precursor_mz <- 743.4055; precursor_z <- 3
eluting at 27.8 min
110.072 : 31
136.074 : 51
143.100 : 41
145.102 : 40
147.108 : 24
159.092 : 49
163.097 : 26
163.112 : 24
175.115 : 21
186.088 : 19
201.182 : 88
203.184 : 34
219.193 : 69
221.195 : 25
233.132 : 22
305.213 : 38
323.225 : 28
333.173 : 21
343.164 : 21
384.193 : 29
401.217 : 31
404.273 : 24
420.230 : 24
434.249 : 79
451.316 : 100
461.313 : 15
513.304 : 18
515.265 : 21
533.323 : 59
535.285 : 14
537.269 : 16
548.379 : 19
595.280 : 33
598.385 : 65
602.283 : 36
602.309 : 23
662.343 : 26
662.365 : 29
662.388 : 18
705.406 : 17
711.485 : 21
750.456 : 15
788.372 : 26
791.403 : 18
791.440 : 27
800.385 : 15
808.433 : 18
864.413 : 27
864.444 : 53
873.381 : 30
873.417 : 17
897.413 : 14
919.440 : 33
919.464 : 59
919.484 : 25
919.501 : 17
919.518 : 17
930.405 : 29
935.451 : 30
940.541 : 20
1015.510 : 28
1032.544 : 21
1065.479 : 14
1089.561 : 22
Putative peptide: [+304.2054]-EVEEQIGQANDIFK[+304.2054]
ID confidence: near certain, 99%
Not ruled out: n/a
Calculated mass: 2227.1946 Da | Backbone bonds with an ion: 10 of 13 | Observed mass: 2227.195 Da
Peak assignments:
m/z 305.213: cleaved tag
m/z 434.249: b1
m/z 451.316: y1
m/z 533.323: b2
m/z 598.385: y2
m/z 662.365: b3
m/z 791.403: b4
m/z 919.464: b5
m/z 940.541: y5
m/z 1015.510: b6-NH3
m/z 1032.544: b6
m/z 1089.561: b7

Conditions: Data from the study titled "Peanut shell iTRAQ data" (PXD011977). Sample source (organism): Arachis hypogaea. Recorded for this sample: run type: fraction series; material: shell; extract: high-pH reversed-phase peptide fraction; itraq channels: mixed treatment conditions. Enzyme: trypsin. Acquired on TripleTOF 5600.